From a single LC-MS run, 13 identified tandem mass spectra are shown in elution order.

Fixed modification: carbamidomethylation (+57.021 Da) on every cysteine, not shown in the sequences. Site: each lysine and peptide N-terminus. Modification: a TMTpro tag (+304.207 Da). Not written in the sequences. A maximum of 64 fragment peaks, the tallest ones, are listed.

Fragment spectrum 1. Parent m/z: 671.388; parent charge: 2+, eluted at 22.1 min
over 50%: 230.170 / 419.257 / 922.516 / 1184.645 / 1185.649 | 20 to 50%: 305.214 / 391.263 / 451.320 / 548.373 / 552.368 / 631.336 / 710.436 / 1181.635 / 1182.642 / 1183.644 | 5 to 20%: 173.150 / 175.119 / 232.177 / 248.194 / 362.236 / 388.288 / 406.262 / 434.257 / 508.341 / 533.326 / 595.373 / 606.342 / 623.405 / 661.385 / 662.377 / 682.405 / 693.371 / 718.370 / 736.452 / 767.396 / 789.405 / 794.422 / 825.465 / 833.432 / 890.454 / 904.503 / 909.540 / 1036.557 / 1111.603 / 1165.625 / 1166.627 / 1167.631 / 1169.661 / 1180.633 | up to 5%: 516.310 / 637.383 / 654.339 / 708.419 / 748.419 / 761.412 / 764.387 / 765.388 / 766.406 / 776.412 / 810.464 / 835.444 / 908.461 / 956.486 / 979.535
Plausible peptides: {"NPDSATK via the M+1 peak": "99%"}
Ions assigned:
mz,ion
419.257,b1+
922.516,y6+
451.320,y1+
305.214,tag ion
710.436,y4+
631.336,b3+
552.368,y2+
391.263,a1+
789.405,b5+
623.405,y3+
890.454,b6+
718.370,b4+
662.377,precursor-NH3++
825.465,y5+
904.503,y6-H2O+
516.310,b2+
761.412,a5+

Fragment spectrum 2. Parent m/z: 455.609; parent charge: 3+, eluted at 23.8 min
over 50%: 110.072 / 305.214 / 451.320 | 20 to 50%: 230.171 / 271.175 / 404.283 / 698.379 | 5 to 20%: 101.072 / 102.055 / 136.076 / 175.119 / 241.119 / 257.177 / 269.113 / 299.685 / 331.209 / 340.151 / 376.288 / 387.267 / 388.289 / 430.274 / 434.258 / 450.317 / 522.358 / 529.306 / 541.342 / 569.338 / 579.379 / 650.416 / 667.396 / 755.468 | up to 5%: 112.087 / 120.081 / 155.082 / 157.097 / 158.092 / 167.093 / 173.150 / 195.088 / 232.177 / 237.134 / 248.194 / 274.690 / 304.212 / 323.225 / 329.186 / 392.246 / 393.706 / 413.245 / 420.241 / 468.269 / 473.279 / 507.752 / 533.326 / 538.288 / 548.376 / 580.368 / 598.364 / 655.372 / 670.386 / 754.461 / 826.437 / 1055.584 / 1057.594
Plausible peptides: {"VHGVSEK via the M+1 peak": "98%"}
Ions assigned:
mz,ion
451.320,y1+
110.072,H immonium
305.214,tag ion
404.283,b1+
271.175,b2++
102.055,E immonium
299.685,b3++
376.288,a1+
541.342,b2+
667.396,y3+
580.368,y2+
598.364,b3+
195.088,internal HG
157.097,internal GV
167.093,internal HG-CO

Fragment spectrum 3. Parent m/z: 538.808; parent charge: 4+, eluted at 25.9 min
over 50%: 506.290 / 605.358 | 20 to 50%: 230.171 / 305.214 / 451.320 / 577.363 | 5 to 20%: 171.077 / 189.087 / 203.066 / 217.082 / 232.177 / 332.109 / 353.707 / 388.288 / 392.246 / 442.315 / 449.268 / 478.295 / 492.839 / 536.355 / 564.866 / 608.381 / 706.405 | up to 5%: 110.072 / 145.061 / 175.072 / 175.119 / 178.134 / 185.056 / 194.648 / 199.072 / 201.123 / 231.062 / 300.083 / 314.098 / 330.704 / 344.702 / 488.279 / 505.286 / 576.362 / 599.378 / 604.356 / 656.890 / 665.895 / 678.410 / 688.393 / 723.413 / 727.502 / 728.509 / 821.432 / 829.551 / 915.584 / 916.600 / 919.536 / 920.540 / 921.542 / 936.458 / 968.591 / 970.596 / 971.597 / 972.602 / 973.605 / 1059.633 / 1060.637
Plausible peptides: {"SGGVTDDSGSTKK via the M+1 peak": "99%"}
Ions assigned:
mz,ion
506.290,b3+
605.358,b4+
577.363,a4+
451.320,y1+
305.214,tag ion
217.082,internal TD
449.268,b2+
564.866,y5++
442.315,y2++
608.381,y6++
332.109,internal TDD
392.246,b1+
492.839,y3++
536.355,y4++
478.295,a3+
171.077,internal ST-H2O
706.405,b5+
189.087,internal ST
203.066,internal DS
185.056,internal DS-H2O
821.432,b6+
665.895,y7++
231.062,internal DD
145.061,internal SG
936.458,b7+
199.072,internal TD-H2O
688.393,b5-H2O+
314.098,internal TDD-H2O
175.072,internal DS-CO
723.413,y8++
678.410,a5+
599.378,y6-H2O++
488.279,b3-H2O+
656.890,y7-H2O++
201.123,internal VT

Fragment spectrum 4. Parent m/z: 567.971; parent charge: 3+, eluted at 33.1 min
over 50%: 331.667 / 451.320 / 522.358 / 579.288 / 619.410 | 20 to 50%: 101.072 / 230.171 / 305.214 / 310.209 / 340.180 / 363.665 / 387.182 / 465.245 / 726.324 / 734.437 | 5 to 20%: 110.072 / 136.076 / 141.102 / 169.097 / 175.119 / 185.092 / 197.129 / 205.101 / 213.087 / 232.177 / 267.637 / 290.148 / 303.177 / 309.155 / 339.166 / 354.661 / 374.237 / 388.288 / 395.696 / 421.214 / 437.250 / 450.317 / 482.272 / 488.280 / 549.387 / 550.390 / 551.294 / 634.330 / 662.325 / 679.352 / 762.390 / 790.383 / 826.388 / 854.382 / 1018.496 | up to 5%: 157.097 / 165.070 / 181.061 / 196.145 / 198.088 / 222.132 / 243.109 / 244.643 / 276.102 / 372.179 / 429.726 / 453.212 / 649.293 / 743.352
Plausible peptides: {"CNM[Oxidation]QIDPAK via the M+1 peak": "99%"}
Protein: Mitochondrial phosphate carrier protein 3, mitochondrial (MPT3, Q9FMU6)
Ions assigned:
mz,ion
619.410,y3+
451.320,y1+
579.288,b2+
522.358,y2+
465.245,b1+
305.214,tag ion
734.437,y4+
101.072,Q immonium
726.324,b3+
310.209,y3++
854.382,b4+
662.325,b3-CH4SO+
141.102,internal PA-CO
790.383,b4-CH4SO+
551.294,a2+
185.092,internal DP-CO
437.250,a1+
169.097,internal PA
213.087,internal DP
826.388,a4+
1018.496,b6-CH4SO+
276.102,internal M[Oxidation]Q

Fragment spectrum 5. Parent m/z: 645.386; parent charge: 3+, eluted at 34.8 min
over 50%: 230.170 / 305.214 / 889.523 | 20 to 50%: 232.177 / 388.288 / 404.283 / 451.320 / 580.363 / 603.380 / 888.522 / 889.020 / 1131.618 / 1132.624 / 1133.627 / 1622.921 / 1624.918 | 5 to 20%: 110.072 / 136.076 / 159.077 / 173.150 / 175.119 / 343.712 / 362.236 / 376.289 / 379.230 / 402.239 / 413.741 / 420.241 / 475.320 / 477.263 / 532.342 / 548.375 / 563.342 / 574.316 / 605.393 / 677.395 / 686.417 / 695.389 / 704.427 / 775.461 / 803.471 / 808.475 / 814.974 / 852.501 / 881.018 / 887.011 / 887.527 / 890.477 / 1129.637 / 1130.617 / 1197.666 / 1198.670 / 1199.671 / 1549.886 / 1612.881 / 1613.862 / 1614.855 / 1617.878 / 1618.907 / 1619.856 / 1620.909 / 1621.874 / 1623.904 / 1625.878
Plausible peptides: {"GTKTEIDEK via the M+1 peak": "85%"}
Ions assigned:
mz,ion
305.214,tag ion
451.320,y1+
580.363,y2+
677.395,b7++
563.342,b5++
695.389,y3+
808.475,y4+
362.236,b1+

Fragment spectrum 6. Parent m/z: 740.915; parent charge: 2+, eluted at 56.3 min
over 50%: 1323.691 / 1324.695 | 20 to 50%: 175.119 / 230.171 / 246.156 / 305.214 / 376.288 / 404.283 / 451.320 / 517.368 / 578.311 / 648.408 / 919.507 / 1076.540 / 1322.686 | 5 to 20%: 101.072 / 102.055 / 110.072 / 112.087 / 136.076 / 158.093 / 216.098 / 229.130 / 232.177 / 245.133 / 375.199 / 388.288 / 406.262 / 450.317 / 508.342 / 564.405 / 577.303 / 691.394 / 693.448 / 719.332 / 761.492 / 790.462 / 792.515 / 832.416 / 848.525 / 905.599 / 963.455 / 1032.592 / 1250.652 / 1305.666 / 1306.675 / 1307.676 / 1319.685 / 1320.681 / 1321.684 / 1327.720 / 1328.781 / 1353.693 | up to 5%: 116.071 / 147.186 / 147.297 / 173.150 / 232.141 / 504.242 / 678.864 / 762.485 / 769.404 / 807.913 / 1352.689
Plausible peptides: {"VIMLSQEEAR via the M+1 peak": "99%"}
Ions assigned:
mz,ion
246.156,y2+
404.283,b1+
175.119,y1+
305.214,tag ion
648.408,b3+
1076.540,y9+
517.368,b2+
376.288,a1+
375.199,y3+
963.455,y8+
761.492,b4+
158.093,y1-NH3+
719.332,y6+
832.416,y7+
229.130,y2-NH3+
112.087,R-NH3 immonium
102.055,E immonium
101.072,Q immonium
848.525,b5+
504.242,y4+

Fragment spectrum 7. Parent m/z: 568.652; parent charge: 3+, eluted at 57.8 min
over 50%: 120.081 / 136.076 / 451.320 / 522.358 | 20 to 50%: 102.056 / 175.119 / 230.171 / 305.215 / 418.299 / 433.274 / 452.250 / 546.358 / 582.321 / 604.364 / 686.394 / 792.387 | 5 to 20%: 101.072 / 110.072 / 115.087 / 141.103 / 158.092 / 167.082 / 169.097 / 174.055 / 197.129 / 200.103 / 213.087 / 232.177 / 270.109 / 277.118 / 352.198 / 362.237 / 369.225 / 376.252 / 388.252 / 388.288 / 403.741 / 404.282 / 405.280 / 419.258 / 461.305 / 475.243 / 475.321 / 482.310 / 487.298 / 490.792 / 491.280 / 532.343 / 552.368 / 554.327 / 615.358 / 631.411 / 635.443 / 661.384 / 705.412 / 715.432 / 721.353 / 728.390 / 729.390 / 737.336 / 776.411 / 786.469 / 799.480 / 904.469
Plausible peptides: {"QIDDQIAQLQAR via the M+1 peak": "99%"}
Ions assigned:
mz,ion
433.274,b1+
305.215,tag ion
175.119,y1+
686.394,y6+
546.358,b2+
661.384,b3+
776.411,b4+
101.072,Q immonium
615.358,y5+
904.469,b5+
487.298,y4+
799.480,y7+
158.092,y1-NH3+
405.280,a1+

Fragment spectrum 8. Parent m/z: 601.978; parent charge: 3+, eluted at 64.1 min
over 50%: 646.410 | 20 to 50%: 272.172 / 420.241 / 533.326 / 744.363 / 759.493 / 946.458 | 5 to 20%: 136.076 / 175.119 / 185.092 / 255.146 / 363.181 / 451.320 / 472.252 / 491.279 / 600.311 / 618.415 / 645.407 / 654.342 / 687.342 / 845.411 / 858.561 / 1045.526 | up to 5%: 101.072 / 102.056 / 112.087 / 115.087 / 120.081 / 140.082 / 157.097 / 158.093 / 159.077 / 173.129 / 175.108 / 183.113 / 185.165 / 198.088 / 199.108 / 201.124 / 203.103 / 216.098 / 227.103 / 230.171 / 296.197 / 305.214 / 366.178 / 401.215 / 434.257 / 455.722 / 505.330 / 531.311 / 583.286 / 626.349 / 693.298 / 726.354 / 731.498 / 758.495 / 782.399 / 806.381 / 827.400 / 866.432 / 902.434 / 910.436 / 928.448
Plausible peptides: {"EGYQTLLNTDMGR via the M+2 peak": "85%"}
Ions assigned:
mz,ion
175.119,y1+
136.076,Y immonium
491.279,b2+
654.342,b3+
363.181,y3+
101.072,Q immonium
693.298,y6+
158.093,y1-NH3+
806.381,y7+
902.434,y8-NH3+
626.349,a3+
305.214,tag ion
112.087,R-NH3 immonium
782.399,b4+
434.257,b1+
102.056,E immonium

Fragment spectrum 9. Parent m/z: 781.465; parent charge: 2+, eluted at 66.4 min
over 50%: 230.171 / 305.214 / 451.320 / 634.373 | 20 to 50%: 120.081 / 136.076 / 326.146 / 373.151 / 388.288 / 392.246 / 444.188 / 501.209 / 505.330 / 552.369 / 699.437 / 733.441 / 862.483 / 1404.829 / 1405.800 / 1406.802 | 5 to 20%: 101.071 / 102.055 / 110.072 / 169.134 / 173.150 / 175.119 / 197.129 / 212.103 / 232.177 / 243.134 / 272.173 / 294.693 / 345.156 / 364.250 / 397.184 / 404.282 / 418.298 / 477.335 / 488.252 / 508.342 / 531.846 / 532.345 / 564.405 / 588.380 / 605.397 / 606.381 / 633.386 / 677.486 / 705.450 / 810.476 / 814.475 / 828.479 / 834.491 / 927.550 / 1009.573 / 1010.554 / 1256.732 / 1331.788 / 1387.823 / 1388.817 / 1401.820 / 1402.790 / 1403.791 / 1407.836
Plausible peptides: {"SLEVEFTK via the M+1 peak": "99%"}
Ions assigned:
mz,ion
451.320,y1+
634.373,b3+
305.214,tag ion
862.483,b5+
120.081,F immonium
392.246,b1+
733.441,b4+
699.437,y3+
552.369,y2+
505.330,b2+
828.479,y4+
927.550,y5+
606.381,a3+
477.335,a2+
364.250,a1+
834.491,a5+
102.055,E immonium
705.450,a4+
243.134,internal LE
810.476,y4-H2O+

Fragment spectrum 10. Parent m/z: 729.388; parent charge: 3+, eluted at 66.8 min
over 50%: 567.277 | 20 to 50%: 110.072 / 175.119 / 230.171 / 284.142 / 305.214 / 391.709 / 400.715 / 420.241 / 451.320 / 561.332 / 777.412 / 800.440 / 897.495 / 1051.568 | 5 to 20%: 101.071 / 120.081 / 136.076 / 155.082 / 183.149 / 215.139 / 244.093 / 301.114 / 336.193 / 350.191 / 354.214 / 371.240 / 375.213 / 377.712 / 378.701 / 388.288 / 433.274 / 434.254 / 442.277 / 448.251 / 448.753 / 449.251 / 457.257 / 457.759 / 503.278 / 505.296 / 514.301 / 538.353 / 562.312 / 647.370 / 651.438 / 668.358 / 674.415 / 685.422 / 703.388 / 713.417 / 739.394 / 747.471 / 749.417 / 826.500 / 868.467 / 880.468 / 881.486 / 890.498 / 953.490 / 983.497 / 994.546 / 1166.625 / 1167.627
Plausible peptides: {"DM[Oxidation]PLLQDGPPPGGFAPVR via the M+2 peak": "99%"}
Ions assigned:
mz,ion
567.277,b2+
420.241,b1+
897.495,y9+
800.440,y8+
1051.568,y11+
305.214,tag ion
175.119,y1+
777.412,b4+
449.251,y9++
994.546,y10+
371.240,y3+
101.071,Q immonium
120.081,F immonium
713.417,b4-CH4SO+
503.278,b2-CH4SO+
890.498,b5+
354.214,y3-NH3+
703.388,y7+
749.417,a4+
301.114,internal QDG
826.500,b5-CH4SO+
442.277,y4+
880.468,y9-NH3+

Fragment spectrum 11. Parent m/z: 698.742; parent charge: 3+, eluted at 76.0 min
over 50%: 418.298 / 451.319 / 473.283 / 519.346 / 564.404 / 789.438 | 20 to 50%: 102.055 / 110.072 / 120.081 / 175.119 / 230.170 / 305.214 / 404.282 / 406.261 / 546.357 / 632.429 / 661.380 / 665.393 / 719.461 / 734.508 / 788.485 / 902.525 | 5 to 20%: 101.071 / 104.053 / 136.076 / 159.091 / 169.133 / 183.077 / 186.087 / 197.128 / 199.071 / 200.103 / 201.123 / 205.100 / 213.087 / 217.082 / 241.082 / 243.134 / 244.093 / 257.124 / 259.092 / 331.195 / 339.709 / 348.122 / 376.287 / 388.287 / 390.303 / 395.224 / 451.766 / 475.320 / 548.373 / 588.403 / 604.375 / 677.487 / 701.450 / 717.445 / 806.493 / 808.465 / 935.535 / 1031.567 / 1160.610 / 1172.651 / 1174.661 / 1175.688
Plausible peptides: {"IQDQLEEAQGLLK via the M+1 peak": "95%"}
Ions assigned:
mz,ion
451.319,y1+
789.438,b4+
418.298,b1+
564.404,y2+
546.357,b2+
661.380,b3+
734.508,y4+
102.055,E immonium
305.214,tag ion
902.525,b5+
101.071,Q immonium
1031.567,b6+
390.303,a1+
1174.661,y8-NH3+
677.487,y3+
1160.610,b7+
257.124,internal AQG

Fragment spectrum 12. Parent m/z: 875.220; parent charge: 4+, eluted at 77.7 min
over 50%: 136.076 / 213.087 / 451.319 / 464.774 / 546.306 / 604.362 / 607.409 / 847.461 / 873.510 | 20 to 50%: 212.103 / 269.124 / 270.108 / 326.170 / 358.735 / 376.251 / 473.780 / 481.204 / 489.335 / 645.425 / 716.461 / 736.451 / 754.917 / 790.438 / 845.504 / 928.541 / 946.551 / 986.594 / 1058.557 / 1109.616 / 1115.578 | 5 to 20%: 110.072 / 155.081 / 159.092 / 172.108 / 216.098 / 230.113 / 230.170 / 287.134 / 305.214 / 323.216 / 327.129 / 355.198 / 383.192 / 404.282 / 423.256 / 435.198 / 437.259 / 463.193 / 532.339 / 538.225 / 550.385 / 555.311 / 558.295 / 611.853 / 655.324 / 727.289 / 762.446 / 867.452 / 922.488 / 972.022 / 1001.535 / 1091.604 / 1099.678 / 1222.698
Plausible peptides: {"ALDWGPGGGPDLIVDDGGDATLLIHEGVK via the M+2 peak": "99%"}
Ions assigned:
mz,ion
604.362,b3+
847.461,b5+
873.510,y5+
451.319,y1+
607.409,y3+
481.204,internal PGGGPD
736.451,y4+
270.108,internal GPD
790.438,b4+
326.170,internal PDL
376.251,b1+
986.594,y6+
489.335,b2+
1115.578,b9+
269.124,internal GPGG
212.103,internal GPG
1058.557,b8+
437.259,y5++
1001.535,b7+
110.072,H immonium
305.214,tag ion
1099.678,y7+
972.022,y16++
327.129,internal GGPD
762.446,a4+
550.385,y2+
922.488,y15++
383.192,internal GPDL
159.092,W immonium

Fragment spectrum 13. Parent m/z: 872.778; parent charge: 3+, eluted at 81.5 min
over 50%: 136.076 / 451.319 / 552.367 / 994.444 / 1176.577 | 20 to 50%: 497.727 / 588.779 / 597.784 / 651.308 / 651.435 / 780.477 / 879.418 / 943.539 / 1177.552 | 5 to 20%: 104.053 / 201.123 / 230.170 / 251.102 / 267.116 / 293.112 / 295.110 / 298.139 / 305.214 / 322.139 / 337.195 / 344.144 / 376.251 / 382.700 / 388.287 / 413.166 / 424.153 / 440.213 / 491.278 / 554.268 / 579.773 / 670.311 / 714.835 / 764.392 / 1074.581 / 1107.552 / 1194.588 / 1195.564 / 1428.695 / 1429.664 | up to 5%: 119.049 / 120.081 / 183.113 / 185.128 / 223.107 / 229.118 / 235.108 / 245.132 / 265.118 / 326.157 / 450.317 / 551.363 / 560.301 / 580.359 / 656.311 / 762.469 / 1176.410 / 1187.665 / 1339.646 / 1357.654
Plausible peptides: {"ADCLDDLSYAIMYEVTK via the M+1 peak": "99%"}
Ions assigned:
mz,ion
136.076,Y immonium
552.367,y2+
451.319,y1+
994.444,b6+
651.435,y3+
651.308,b3+
879.418,b5+
780.477,y4+
943.539,y5+
764.392,b4+
293.112,internal YE
491.278,b2+
1074.581,y6+
267.116,internal MY-CO
305.214,tag ion
201.123,internal LS
295.110,internal MY
424.153,internal MYE
376.251,b1+
251.102,internal SY
322.139,internal SYA
344.144,internal LDD
104.053,M immonium
183.113,internal LS-H2O
235.108,internal YA
229.118,internal LD
265.118,internal YE-CO
762.469,y4-H2O+
1187.665,y7+
223.107,internal SY-CO
245.132,internal IM
185.128,internal AI

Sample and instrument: The biological material was derived from Arabidopsis thaliana. Experimental condition: material: seedlings; medium: MS solid medium. Proteins were digested with trypsin. These are HCD spectra acquired on Q Exactive HF.